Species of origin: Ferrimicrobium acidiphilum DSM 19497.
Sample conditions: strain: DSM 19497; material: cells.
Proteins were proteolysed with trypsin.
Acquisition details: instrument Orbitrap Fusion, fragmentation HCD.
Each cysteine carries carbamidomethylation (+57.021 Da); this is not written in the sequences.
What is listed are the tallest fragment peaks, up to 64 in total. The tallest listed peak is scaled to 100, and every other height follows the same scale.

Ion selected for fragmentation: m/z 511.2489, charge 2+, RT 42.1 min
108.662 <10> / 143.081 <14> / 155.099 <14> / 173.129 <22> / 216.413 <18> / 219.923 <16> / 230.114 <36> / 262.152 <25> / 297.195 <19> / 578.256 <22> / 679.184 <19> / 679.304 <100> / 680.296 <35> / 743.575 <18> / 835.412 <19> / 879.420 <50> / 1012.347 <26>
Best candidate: AASITNSDSR
Posterior probability: 99%
PTMs: none; Chemical formula: C39H68N14O18; Theoretical neutral mass: 1020.4836 Da; Mass error: -0.3 ppm; Intensity explained: 54%; Backbone bonds with an ion: 5 of 9; Protein's organism: Ferrimicrobium acidiphilum
Interpreted peaks: y2 = 262.152, y5 = 578.256, y6 = 679.304, y8 = 879.420, b2 = 143.081, b3 = 230.114